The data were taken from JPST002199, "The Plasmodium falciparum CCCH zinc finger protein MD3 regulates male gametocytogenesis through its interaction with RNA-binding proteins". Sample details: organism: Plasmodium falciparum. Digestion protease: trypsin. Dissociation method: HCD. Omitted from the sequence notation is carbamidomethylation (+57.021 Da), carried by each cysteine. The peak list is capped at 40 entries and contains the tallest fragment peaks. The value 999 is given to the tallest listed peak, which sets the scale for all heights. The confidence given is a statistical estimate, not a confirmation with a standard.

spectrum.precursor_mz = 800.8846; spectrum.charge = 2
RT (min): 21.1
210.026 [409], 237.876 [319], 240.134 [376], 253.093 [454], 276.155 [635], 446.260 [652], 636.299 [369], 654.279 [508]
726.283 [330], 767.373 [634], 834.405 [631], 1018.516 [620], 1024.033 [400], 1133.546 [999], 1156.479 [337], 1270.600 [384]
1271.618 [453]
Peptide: TTQHDAIMQEGIEK (99%)
Modified residues: none | Elemental formula: C66H109N19O25S | Precursor mass error: -1.0 ppm | Matched intensity: 65% | Backbone bonds with an ion: 7 of 13
Peak labels: int(HD) at 253.09 | y2 at 276.16 | y4 at 446.26 | b6 at 654.28 | b7 at 767.37 | y7 at 834.41 | y9 at 1018.52 | y10 at 1133.55 | y11 at 1270.60